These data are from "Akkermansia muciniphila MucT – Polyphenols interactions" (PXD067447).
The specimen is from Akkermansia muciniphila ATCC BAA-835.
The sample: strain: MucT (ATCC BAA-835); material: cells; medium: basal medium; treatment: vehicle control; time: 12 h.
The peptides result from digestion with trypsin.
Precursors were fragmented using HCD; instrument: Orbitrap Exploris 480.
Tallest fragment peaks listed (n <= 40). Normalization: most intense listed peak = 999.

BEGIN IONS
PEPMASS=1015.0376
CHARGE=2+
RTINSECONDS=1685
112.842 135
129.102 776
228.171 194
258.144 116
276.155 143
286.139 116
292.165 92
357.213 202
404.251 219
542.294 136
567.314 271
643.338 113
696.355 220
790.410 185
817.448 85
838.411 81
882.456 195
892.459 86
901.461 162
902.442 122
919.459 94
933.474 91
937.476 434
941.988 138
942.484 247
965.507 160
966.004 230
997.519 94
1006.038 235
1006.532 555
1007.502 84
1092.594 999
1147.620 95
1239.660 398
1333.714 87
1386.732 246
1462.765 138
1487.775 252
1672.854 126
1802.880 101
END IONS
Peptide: VKEGQTFFPLSVEYKEK - almost certain
Molecular formula: C95H145N21O28; Monoisotopic mass: 2028.0568 Da; Error: +1.9 ppm; Intensity explained: 89%; Bonds covered: 13 of 16; Taxon: Akkermansia muciniphila; Measured neutral mass: 2028.061 Da; Order not shown by the fragments: G4-Q5, P9-L10, S11-V12
Peak assignments:
y2	276.155
y3	404.251
y4	567.314
y5	696.355
y7	882.456
y9	1092.594
y10	1239.660
y11	1386.732
y12	1487.775
y14	1672.854
y15++	901.461
y16++	965.507
b2	228.171
b3	357.213
b5	542.294
b6	643.338
b7	790.410
b8	937.476
b10	1147.620
b12	1333.714
b13	1462.765
b16++	941.988
y1-H2O	129.102
y2-H2O	258.144
b8-H2O	919.459
b16-NH3++	933.474
p-H2O++	1006.038
p-NH3++	1006.532
internal YK	292.165
b16++ iso1	942.484
y16++ iso1	966.004